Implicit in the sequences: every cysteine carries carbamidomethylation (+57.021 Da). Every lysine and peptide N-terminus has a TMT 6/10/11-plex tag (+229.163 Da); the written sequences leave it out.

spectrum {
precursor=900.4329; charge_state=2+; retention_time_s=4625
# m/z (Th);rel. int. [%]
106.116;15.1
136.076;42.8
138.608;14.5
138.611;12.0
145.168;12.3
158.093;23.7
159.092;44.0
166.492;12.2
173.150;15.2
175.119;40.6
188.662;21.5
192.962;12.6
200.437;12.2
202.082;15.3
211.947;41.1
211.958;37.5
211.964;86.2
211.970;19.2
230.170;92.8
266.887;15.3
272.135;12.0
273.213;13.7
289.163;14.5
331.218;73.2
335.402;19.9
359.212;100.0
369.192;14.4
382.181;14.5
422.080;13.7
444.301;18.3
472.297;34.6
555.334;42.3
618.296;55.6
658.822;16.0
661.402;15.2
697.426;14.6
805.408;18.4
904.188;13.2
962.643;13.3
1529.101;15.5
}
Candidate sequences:
* ELM[+15.9949]WVYDNSQNR (confidence 99%)
PTMs: oxidation on M3
Monoisotopic mass: 1798.8511 Da
Precursor error: +0.1 ppm
Order taken from the database: M3-W4, V5-D7, N8-Q10
Assignments:
ion	m/z
b1	359.21
whole tag	230.17
a1	331.22
y5	618.30
imm W	159.09
imm Y	136.08
b3-CH4SO	555.33
y1	175.12
b2	472.30
y1-NH3	158.09
b4	805.41
a2	444.30
internal-NS	202.08
y2	289.16
y2-NH3	272.14

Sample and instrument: The sample is from Drosophila melanogaster. Sample conditions: material: whole embryos; time: 3-5 h after egg laying (post-MZT); extract: iPOND streptavidin pull-down of EdU-labelled nascent chromatin; multiplexed conditions: EdU pulse and thymidine chase replicates. Digest: trypsin. Dissociation method: HCD.